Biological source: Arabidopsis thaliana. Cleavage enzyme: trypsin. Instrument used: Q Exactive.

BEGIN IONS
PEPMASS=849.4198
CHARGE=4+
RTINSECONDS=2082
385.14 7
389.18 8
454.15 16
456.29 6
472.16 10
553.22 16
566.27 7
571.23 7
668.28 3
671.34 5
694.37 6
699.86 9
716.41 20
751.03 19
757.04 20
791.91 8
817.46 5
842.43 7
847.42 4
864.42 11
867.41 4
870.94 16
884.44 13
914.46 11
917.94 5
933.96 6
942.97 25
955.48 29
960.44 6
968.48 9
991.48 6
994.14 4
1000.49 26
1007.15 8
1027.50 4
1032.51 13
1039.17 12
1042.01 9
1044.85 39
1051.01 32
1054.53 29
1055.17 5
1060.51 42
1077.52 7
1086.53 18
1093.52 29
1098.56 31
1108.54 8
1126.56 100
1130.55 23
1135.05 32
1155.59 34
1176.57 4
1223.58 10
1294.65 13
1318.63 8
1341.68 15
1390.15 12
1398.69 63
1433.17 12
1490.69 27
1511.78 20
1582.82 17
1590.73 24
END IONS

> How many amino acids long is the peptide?
31 residues.

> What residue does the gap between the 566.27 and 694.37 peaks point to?
The gap comes to 128.10. The residue that fits is lysine (K), residue mass 128.09.

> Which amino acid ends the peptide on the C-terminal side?
R = arginine.

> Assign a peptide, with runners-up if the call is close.
YVLTGRYDSAPATDGSGTALGWTVAW(+3.99)KNNYR
Probability: 0.90

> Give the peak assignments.
566.27 -> y4, 694.37 -> y5, 884.44 -> y6, 955.48 -> y7, 1054.53 -> y8, 1155.59 -> y9, 1341.68 -> y10, 671.34 -> y10++, 1398.69 -> y11, 699.86 -> y11++, 1511.78 -> y12, 1582.82 -> y13, 791.91 -> y13++, 842.43 -> y14++, 870.94 -> y15++, 914.46 -> y16++, 942.97 -> y17++, 1000.49 -> y18++, 1051.01 -> y19++, 1086.53 -> y20++, 1135.05 -> y21++, 757.04 -> y21+++, 1007.15 -> y28+++, 1044.85 -> y29+++, 968.48 -> b8, 1126.56 -> b10, 1294.65 -> b12, 1027.50 -> b21++, 867.41 -> y6-NH3, 933.96 -> y17-H2O++, 991.48 -> y18-H2O++, 1042.01 -> y19-H2O++, 1077.52 -> y20-H2O++, 1108.54 -> b10-H2O, 1098.56 -> a10